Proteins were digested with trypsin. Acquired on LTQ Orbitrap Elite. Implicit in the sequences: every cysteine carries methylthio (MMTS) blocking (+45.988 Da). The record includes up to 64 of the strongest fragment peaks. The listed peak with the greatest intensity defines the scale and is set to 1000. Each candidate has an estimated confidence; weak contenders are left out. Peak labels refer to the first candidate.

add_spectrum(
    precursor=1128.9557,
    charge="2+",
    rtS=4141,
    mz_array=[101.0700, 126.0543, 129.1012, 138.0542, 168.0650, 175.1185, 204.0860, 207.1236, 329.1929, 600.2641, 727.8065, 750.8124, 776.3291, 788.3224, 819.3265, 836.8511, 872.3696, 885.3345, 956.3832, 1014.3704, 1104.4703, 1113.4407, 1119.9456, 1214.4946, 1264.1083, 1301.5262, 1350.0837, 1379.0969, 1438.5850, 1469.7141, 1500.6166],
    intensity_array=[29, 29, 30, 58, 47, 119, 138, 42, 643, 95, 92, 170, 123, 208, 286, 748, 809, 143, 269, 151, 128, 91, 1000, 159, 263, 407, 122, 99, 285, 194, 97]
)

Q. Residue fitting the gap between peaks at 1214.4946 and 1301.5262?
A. A residue mass of 87.0320, that of serine (S), matches the observed gap of 87.0316.

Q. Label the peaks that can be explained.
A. 101.0700 -> imm(Q), 175.1185 -> y1, 788.3224 -> y13++, 819.3265 -> b8, 836.8511 -> y14++, 872.3696 -> y15++, 885.3345 -> y7, 956.3832 -> b9, 1014.3704 -> y8, 1113.4407 -> y9, 1119.9456 -> prec-H2O++, 1214.4946 -> y10, 1301.5262 -> y11, 1438.5850 -> y12

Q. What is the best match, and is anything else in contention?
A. (-17.03)-QTEGDAPHHSTVEFNCGNER - 99%